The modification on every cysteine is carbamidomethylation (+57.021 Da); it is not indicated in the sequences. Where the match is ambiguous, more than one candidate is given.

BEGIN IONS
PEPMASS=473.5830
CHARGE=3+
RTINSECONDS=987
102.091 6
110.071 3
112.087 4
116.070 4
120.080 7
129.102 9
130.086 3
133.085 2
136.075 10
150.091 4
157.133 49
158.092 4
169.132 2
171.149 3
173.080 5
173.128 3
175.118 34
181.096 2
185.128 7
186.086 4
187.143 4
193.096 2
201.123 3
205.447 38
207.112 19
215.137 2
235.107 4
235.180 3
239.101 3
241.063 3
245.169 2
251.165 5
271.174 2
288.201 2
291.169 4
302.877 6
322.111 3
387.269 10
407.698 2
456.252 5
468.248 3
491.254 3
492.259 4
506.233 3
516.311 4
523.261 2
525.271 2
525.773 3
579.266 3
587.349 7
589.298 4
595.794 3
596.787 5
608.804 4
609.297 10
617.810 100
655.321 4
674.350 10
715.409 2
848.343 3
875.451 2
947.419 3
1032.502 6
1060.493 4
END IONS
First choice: not identified
Measured neutral mass: 1417.727 Da

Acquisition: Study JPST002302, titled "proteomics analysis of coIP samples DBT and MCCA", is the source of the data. The sample was prepared from Mus musculus. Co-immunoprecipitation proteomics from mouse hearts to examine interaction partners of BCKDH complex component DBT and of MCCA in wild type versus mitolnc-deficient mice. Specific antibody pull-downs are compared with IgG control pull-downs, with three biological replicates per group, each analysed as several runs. Sample details: genotype: wild type; treatment: anti-MCCA antibody pull-down. Digestion protease: trypsin. MS/MS on Q Exactive, fragmentation by HCD.